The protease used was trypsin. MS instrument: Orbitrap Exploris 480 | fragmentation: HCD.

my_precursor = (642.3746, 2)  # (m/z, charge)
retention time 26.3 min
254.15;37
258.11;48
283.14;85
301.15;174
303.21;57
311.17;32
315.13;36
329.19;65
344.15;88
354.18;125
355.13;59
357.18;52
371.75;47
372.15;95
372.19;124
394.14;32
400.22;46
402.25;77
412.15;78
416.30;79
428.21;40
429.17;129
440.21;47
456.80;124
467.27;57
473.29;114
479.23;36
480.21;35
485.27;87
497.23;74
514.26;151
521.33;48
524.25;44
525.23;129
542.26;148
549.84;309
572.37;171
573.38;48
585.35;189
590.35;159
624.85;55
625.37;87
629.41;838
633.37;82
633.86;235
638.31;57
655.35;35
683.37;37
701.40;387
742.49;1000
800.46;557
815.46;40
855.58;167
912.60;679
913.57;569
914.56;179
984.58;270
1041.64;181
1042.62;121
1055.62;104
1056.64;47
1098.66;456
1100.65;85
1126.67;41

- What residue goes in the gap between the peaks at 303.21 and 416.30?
  Gap 113.09: leucine or isoleucine (L/I), residue mass 113.08.

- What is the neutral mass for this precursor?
  1282.735 Da, calculated as (m/z − 1.00728) × 2.

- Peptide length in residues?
  It has 13 residues.

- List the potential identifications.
  NAGEGIIGGVLKR
Posterior probability: 0.99

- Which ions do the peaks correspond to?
  y2 303.21
y3 416.30
y6 629.41
y7 742.49
y7++ 371.75
y8 855.58
y9 912.60
y9++ 456.80
y10 1041.64
y10++ 521.33
y11 1098.66
y11++ 549.84
y12++ 585.35
b5 429.17
b6 542.26
b4-NH3 355.13
b5-NH3 412.15
b6-H2O 524.25
b6-NH3 525.23
b7-NH3 638.31
a6 514.26
parent-H2O++ 633.37
parent-NH3++ 633.86
int AGE 258.11
int GEGI 357.18